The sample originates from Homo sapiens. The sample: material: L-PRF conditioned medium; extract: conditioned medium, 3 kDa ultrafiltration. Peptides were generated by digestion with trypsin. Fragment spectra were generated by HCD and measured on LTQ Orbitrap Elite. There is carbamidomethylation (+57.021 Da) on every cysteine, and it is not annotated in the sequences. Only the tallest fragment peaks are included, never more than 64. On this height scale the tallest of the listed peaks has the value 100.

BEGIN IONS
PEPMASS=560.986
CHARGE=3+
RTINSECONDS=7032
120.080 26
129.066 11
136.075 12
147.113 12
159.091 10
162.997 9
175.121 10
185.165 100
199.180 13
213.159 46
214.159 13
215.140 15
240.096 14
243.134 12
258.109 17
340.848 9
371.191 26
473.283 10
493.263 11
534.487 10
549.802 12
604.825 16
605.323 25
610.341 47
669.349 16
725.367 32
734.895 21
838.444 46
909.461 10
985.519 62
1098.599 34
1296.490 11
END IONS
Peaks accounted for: 175.121 = y1 +R, 473.283 = y4 +NAL, 610.341 = y5 +H, 725.367 = y6 +D, 838.444 = y7 +L, 985.519 = y8 +F, 493.263 = y8²⁺, 1098.599 = y9 +L, 549.802 = y9²⁺, 734.895 = y12²⁺ +LEQ, 213.159 = b2 +VL, 604.825 = y10-H2O²⁺, 605.323 = y10-NH3²⁺, 669.349 = y11-H2O²⁺, 185.165 = a2, 215.140 = internal LE-CO, 240.096 = internal EQ-H2O, 243.134 = internal LE, 258.109 = internal EQ, 371.191 = internal LEQ, 120.080 = imm F
Best match: VLLEQLFLDHNALR
Reliability: very strong
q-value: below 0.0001
From protein: Platelet glycoprotein V (GP5, P40197)
Position in protein: 122-135
Neutral mass: 1679.936 Da
Peptide ends: one end was not made by the enzyme
Order not fixed by the main ion series: V1-L2, L3-Q5, N11-L13